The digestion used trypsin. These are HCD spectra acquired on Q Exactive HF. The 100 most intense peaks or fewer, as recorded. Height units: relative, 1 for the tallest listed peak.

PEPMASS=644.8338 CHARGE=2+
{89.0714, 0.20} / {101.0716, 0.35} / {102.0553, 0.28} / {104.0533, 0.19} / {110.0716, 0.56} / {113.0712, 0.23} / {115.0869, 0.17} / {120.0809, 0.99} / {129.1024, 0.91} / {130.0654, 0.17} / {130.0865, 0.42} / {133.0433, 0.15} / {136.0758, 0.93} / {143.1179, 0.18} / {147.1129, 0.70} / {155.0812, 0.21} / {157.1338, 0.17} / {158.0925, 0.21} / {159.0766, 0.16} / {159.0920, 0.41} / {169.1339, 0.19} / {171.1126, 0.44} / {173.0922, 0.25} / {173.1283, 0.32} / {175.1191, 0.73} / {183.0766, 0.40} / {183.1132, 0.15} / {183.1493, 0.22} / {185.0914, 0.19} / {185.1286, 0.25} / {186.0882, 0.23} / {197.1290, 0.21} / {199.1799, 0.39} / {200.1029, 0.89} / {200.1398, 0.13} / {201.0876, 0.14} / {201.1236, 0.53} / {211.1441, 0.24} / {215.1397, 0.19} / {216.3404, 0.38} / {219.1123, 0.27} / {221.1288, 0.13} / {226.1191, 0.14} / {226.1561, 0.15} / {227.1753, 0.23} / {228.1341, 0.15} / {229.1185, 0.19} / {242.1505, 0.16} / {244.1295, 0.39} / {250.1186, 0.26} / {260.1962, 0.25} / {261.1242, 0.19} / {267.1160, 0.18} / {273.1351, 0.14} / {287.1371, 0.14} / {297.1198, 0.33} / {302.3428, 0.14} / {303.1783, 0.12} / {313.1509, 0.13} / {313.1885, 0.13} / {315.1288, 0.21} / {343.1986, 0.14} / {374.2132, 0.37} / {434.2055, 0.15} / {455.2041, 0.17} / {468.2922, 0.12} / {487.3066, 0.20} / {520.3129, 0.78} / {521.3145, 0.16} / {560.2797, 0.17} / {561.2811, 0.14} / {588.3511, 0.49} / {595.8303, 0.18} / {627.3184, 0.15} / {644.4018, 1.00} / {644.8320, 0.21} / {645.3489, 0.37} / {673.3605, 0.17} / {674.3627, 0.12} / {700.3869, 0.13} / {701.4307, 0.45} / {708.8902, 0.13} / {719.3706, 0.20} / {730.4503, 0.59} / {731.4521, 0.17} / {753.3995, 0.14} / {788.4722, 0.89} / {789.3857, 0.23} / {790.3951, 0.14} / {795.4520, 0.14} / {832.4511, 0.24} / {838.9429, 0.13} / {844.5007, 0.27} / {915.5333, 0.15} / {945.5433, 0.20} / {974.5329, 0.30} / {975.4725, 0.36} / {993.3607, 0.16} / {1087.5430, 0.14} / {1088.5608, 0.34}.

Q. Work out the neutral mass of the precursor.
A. The neutral mass is 1287.653 Da, from (m/z − 1.00728) × 2.

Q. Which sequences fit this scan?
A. EANWSLTLAQR
Assignment confidence: 99%
Other possibilities: none

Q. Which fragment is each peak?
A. imm(Q) at 101.0716, a1 at 102.0553, y1-NH3 at 158.0925, imm(W) at 159.0920, a2 at 173.0922, y1 at 175.1191, b2-H2O at 183.0766, b2 at 201.0876, a3 at 287.1371, b3-H2O at 297.1198, y2 at 303.1783, internal-LAQ at 313.1885, b3 at 315.1288, y3 at 374.2132, y4 at 487.3066, y5 at 588.3511, y6 at 701.4307, y7 at 788.4722, y8 at 974.5329

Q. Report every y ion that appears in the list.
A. y1, y2, y3, y4, y5, y6, y7 and y8.

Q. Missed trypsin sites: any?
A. Zero.